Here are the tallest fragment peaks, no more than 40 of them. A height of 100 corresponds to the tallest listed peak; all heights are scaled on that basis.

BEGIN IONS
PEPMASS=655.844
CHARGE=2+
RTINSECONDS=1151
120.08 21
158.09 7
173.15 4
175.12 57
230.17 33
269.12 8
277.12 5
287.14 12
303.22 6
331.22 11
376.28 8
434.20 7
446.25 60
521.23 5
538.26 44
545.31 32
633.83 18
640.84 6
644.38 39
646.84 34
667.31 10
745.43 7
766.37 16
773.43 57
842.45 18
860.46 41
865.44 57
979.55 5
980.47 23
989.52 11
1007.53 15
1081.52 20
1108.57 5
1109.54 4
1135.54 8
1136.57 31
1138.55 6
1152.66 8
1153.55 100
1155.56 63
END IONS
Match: [+229.1629]-TDVVESFER (confident)
PTMs: a TMT 6/10/11-plex tag on the N-terminus | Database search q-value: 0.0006 | Organism: Chlamydomonas reinhardtii | Precursor neutral mass: 1309.673 Da | Cleavage: one end was not made by the enzyme | Order not fixed by the main ion series: none
Labelled peaks: 446.25 [b_2], 175.12 [y_1], 865.44 [y_7], 773.43 [b_5], 538.26 [y_4], 860.46 [b_6], 644.38 [b_4], 646.84 [p-H2O^2+], 230.17 [whole tag], 545.31 [b_3], 1136.57 [b_8], 980.47 [y_8], 120.08 [F immonium], 842.45 [b_6-H2O], 766.37 [y_6], 1007.53 [b_7], 287.14 [y_2-NH3], 989.52 [b_7-H2O], 331.22 [b_1], 667.31 [y_5], 745.43 [a_5], 158.09 [y_1-NH3], 434.20 [y_3-NH3], 303.22 [a_1], 1108.57 [a_8], 521.23 [y_4-NH3], 277.12 [internal FE]

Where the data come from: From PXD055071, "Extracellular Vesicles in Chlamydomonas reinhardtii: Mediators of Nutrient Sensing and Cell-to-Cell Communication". Taxon: Chlamydomonas reinhardtii. Sample conditions: material: extracellular vesicles from culture medium. Peptides were generated by digestion with trypsin. Instrument used: Orbitrap Fusion. Fragmentation used: HCD.